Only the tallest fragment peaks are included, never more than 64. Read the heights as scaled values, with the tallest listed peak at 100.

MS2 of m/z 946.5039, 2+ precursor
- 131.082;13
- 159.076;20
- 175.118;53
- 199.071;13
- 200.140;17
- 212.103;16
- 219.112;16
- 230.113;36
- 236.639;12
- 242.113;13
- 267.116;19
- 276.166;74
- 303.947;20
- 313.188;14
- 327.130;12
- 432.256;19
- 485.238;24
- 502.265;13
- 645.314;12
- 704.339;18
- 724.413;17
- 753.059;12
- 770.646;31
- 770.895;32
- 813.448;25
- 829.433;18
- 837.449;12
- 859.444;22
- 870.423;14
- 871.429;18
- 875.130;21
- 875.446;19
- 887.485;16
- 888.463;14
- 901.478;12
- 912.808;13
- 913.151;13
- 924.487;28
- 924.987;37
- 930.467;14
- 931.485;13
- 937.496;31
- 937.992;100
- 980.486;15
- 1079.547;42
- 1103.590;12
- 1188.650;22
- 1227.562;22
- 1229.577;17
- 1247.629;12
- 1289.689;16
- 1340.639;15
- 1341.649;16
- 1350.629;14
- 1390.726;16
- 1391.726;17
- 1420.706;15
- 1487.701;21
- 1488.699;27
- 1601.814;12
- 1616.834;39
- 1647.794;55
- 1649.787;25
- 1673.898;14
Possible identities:
#1 RSMLSEYIVPLTPETR, high
PTMs: none; Precursor error: +3.1 ppm; Matched intensity: 37%; Cleavages seen: 7 of 15; Observed mass: 1890.993 Da; Order taken from the database: R1-E6, Y7-I8, P10-L11, P13-E14
Fragment ions:
m/z 175.118: y1
m/z 276.166: y2
m/z 485.238: y4-NH3
m/z 502.265: y4
m/z 704.339: b6
m/z 813.448: y7
m/z 859.444: b15++
m/z 937.496: p-H2O++
m/z 937.992: p-NH3++
m/z 980.486: b8
m/z 1079.547: b9
m/z 1188.650: y10
m/z 1289.689: b11
m/z 1390.726: b12
m/z 1391.726: b12 isotope
m/z 1616.834: b14

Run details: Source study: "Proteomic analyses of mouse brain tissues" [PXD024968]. Species of origin: Mus musculus. The peptides result from digestion with trypsin. Data were collected with HCD fragmentation on Q Exactive HF.